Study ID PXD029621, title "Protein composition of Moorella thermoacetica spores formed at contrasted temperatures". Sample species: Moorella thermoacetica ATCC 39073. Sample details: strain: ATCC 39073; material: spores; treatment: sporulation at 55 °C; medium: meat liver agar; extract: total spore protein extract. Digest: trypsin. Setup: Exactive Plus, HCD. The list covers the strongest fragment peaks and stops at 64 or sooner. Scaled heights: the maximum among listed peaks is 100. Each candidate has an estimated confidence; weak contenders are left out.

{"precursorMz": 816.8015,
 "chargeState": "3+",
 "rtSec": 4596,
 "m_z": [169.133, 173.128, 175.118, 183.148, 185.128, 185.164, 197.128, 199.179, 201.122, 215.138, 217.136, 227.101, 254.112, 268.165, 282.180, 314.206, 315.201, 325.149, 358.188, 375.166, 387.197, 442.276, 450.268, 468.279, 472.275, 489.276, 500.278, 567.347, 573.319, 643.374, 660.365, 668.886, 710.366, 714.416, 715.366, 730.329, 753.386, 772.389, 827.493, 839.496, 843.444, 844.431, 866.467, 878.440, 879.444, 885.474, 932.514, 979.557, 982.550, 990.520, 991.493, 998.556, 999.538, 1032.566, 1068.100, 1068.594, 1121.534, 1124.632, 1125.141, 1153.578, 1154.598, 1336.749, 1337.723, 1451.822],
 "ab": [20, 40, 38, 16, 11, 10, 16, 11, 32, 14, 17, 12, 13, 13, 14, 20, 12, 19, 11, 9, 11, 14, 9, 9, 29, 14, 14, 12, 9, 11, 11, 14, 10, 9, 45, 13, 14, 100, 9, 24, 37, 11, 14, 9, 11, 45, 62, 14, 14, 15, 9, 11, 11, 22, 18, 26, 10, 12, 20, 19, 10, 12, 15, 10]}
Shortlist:
  SILATVPADRELALLIGPEGGLSR: 0.90
Molecular formula: C108H186N30O34 | Calculated mass: 2447.3748 Da | Precursor mass error: +3.2 ppm | Bond coverage: 11 of 23 | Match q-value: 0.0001 | Neutral mass: 2447.383 Da
Annotated peaks: {"y8": 772.389, "y18^2+": 932.514, "y7": 715.366, "y9": 885.474, "a2": 173.128, "y1": 175.118, "b2": 201.122, "y21^2+ 13C": 1068.594, "y20^2+": 1032.566, "internal VP-CO": 169.133, "b3": 314.206, "y22^2+ 13C": 1125.141, "y21^2+": 1068.100, "internal VP": 197.128, "b13": 1337.723, "y5": 489.276, "internal VPA": 268.165, "y22^2+": 1124.632, "internal PE": 227.101, "b6-H2O": 567.347, "y10": 998.556, "b13-H2O^2+": 660.365, "internal LA": 185.128, "y7^2+": 358.188, "b5-H2O": 468.279}